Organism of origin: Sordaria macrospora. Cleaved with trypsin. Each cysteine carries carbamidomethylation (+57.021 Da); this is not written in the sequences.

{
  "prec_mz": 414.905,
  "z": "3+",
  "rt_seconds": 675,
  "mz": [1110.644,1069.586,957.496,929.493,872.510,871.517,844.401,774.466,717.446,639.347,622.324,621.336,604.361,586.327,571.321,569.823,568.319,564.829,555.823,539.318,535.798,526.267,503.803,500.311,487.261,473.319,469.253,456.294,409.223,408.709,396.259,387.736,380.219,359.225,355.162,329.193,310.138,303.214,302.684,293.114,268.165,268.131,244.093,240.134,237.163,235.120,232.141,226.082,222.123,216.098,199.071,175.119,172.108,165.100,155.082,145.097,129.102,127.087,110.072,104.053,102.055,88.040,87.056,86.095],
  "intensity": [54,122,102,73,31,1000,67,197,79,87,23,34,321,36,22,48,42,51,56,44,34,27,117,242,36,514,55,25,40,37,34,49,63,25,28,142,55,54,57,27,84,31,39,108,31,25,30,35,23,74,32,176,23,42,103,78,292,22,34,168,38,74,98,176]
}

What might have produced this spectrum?
NEKPGLMGLKR
Match confidence: 99%
Other candidates: none close

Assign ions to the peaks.
m/z 86.095: imm(L/I)
m/z 87.056: a_1
m/z 102.055: imm(E)
m/z 104.053: imm(M)
m/z 127.087: PG-CO internal
m/z 155.082: PG internal
m/z 175.119: y_1
m/z 216.098: a_2
m/z 226.082: b_2-H2O
m/z 237.163: y_4++
m/z 244.093: b_2
m/z 268.165: PGL internal
m/z 302.684: y_5++
m/z 303.214: y_2
m/z 355.162: b_3-NH3
m/z 359.225: y_6++
m/z 387.736: y_7++
m/z 396.259: KPGL internal
m/z 456.294: y_4-NH3
m/z 473.319: y_4
m/z 500.311: y_9++
m/z 526.267: b_5
m/z 555.823: y_10-H2O++
m/z 564.829: y_10++
m/z 604.361: y_5
m/z 621.336: b_6-H2O
m/z 622.324: b_6-NH3
m/z 639.347: b_6
m/z 717.446: y_6
m/z 774.466: y_7
m/z 871.517: y_8
m/z 1110.644: y_10-H2O
Probably co-isolated: NKETHPHIIVGTPGR [z=4] - y_2 232.141, y_3 329.193, y_5 487.261, y_6 586.327, b_7 844.401, b_8 957.496